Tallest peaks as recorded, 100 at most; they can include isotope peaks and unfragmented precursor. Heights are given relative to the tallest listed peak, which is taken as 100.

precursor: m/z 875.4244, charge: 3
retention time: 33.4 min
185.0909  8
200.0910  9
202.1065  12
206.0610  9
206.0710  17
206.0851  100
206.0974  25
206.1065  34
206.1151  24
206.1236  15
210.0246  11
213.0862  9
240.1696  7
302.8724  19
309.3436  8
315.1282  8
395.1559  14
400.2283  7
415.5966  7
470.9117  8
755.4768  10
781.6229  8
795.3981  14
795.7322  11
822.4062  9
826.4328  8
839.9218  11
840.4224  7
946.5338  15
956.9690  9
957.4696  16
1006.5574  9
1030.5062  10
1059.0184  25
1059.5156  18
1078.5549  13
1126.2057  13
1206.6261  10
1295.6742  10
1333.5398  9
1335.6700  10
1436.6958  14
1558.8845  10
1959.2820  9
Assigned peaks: 822.4062 = y7, 1078.5549 = y9, 1206.6261 = y10, 1335.6700 = y11, 1436.6958 = y12, 839.9218 = y14²⁺, 956.9690 = y16²⁺, 1030.5062 = y17²⁺, 1059.0184 = y18²⁺, 795.3981 = y21³⁺, 395.1559 = b4, 400.2283 = y4-H2O, 213.0862 = a2, 795.7322 = y21³⁺+i, 840.4224 = y14²⁺+i, 957.4696 = y16²⁺+i, 1059.5156 = y18²⁺+i
Hits:
- (pyro)-QEPGLGFSFELTEQQKEFQATAR | fairly high
Chemical formula: C117H174N30O39; Precursor mass error: -1.6 ppm; Share of listed intensity explained: 33%; Backbone bonds with an ion: 11 of 22; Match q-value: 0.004; Organism: Mus musculus; Order not shown by the fragments: Q1-E2, P3-G4, S8-F9, E10-L11, Q15-K16, E17-R23

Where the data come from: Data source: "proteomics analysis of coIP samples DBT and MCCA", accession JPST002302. Organism(s): Mus musculus. Conditions of this sample: genotype: wild type; treatment: anti-MCCA antibody pull-down. Digestion: trypsin. Fragmentation was carried out by HCD, with Q Exactive as the instrument.